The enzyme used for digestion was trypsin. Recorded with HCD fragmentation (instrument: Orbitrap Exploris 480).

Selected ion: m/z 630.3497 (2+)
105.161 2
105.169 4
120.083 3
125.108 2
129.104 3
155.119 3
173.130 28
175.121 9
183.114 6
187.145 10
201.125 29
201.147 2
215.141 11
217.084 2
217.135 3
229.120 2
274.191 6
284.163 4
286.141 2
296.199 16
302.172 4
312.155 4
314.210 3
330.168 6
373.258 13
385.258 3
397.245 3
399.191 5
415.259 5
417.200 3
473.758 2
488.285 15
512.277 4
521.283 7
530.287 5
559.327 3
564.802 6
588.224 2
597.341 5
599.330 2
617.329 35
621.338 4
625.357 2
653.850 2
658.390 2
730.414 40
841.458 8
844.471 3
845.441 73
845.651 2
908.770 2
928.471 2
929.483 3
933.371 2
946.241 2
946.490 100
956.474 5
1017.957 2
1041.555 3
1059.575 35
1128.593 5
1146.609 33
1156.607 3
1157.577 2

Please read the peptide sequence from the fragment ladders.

From precursor m/z 630.3497 and charge 2+, the neutral mass comes to 1258.685 Da.

Beginning at water plus a proton (19.018), read the y ions from the C-terminus:
y1 175.121: +156.103 = R
y2 274.191: +99.070 = V
y3 373.258: +99.067 = V
y4 488.285: +115.027 = D
y5 617.329: +129.044 = E
y6 730.414: +113.085 = L/I
y7 845.441: +115.027 = D
y8 946.490: +101.049 = T
y9 1059.575: +113.085 = L/I
y10 1146.609: +87.034 = S
Gap from the last y ion to MH+: 113.08 = L/I

The b ladder begins at 1.007 (a proton) and is read from the N-terminus:
b2 201.125: +200.118 = a gap (could be L/I + S, or T + V, in either order)
b3 314.210: +113.085 = L/I
b4 415.259: +101.049 = T
b5 530.287: +115.028 = D

For the matched peptide, LSLTDIEDVVR, the calculated mass is 1258.677 Da. Caveat: nothing in these steps tells L from I.

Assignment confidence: confident
Ions assigned: a2 at 173.130, y1 at 175.121, b2-H2O at 183.114, int(LT-CO) at 187.145, b2 at 201.125, int(LT) at 215.141, int(TD) at 217.084, int(DI) at 229.120, y2 at 274.191, int(SLT-H2O) at 284.163, b3-H2O at 296.199, int(SLT) at 302.172, b3 at 314.210, int(LTD) at 330.168, y3 at 373.258, b4-H2O at 397.245, b4 at 415.259, int(SLTD) at 417.200, y4 at 488.285, b5-H2O at 512.277, y9-H2O^2 at 521.283, b5 at 530.287, y10-H2O^2 at 564.802, y5 at 617.329, prec-H2O^2 at 621.338, b6-H2O at 625.357, y6 at 730.414, y7 at 845.441, y8-H2O at 928.471, y8 at 946.490, y9-H2O at 1041.555, y9 at 1059.575, y10-H2O at 1128.593, y10 at 1146.609
Probably mixed in: FGHDMFDTVPFPDIPR (3+), giving y3 at 385.258, b5 at 588.224, y5 at 597.341, y7 at 841.458, y10 at 1156.607